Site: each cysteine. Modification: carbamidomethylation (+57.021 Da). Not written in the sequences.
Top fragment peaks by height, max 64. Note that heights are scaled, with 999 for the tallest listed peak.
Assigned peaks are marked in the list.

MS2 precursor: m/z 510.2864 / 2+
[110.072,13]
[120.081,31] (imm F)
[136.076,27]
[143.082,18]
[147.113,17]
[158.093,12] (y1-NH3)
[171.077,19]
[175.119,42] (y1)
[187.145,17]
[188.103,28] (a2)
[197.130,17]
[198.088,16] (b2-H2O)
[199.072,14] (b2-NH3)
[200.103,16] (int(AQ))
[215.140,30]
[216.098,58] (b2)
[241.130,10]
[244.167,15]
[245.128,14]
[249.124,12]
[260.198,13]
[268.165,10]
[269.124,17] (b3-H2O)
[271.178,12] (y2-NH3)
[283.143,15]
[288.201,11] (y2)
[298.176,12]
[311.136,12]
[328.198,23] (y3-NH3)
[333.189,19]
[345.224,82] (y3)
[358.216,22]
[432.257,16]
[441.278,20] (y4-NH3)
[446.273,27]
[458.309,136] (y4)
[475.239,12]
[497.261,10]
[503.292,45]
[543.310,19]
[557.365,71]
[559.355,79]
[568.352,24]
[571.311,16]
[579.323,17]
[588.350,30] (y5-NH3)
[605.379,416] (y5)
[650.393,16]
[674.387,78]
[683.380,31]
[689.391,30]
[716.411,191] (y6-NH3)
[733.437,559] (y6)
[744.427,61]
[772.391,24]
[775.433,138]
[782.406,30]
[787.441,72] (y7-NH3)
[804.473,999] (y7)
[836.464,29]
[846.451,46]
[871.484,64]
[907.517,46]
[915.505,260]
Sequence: NTAQFLGLR
Reliability: confident, 99%
Chemical formula: C45H74N14O13; Theoretical neutral mass: 1018.5560 Da; Source protein: Uncharacterized protein (BN1205_076390, B9PL60); Species: Toxoplasma gondii; Neutral mass: 1018.558 Da

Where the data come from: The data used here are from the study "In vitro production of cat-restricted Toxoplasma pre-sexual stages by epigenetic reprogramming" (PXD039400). Organisms in this study: Homo sapiens and Toxoplasma gondii RH. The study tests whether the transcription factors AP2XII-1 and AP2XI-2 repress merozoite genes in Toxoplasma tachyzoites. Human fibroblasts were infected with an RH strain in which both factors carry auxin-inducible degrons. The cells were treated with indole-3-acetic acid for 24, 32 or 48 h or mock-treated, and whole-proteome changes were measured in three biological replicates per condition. Experimental condition: strain: RH AP2XII-1 mAID / AP2XI-2 mAID; material: infected human foreskin fibroblast cells; genotype: AP2XII-1 and AP2XI-2 conditional double knockdown (auxin-inducible degron); treatment: indole-3-acetic acid (AP2 depletion); time: 48 h; medium: DMEM with 10% fetal bovine serum. The digest was prepared with trypsin. These spectra were measured on Q Exactive HF.